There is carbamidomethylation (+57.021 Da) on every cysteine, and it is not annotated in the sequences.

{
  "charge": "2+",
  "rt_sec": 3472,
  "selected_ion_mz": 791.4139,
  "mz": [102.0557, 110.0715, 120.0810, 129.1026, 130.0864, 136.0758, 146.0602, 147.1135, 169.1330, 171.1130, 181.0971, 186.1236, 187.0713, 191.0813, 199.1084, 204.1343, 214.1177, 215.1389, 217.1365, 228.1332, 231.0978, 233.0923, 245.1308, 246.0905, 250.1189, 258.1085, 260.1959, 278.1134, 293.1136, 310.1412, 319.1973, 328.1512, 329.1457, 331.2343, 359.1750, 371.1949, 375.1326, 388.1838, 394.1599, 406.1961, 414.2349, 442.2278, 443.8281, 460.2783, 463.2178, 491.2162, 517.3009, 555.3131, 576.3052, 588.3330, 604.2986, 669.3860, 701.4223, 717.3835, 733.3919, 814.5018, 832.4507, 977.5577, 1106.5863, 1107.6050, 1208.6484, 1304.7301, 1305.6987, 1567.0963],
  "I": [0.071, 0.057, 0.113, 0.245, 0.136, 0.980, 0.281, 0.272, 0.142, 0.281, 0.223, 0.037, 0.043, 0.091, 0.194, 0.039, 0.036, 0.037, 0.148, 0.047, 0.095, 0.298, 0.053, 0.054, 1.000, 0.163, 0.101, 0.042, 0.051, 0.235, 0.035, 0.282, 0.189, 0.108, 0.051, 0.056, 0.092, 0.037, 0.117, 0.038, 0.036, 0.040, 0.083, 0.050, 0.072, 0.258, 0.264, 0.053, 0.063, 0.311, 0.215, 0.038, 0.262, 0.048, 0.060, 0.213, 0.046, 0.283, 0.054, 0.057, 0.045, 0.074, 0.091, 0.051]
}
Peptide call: NYPTEYLIAGEAIK (99%)
Chemical formula: C73H112N16O23 | Calculated monoisotopic mass: 1580.8086 Da | Mass error: +2.9 ppm | Intensity explained: 74% | Neutral mass: 1580.813 Da | Residues whose order the peaks leave open: N1-Y2, P3-E5
Fragment matches:
  102.0557 imm(E)
  129.1026 y1-H2O+
  130.0864 y1-NH3+
  136.0758 imm(Y)
  147.1135 y1+
  171.1130 internal PT-CO
  181.0971 internal PT-H2O
  187.0713 internal GE
  199.1084 internal PT
  231.0978 internal TE
  250.1189 a2+
  258.1085 internal AGE
  260.1959 y2+
  278.1134 b2+
  293.1136 internal EY
  310.1412 internal PTE-H2O
  328.1512 internal PTE
  329.1457 internal AGEA
  331.2343 y3+
  371.1949 internal IAGE
  388.1838 internal EYL-H2O
  394.1599 internal TEY
  406.1961 internal EYL
  460.2783 y4+
  491.2162 internal YPTE
  517.3009 y5+
  588.3330 y6+
  604.2986 internal PTEYL
  701.4223 y7+
  717.3835 internal PTEYLI
  814.5018 y8+
  977.5577 y9+
  1304.7301 y12+

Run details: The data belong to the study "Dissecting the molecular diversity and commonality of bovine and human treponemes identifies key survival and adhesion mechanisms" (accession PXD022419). Experimental condition: material: cell pellet. The sample was digested using trypsin. Instrument | Q Exactive.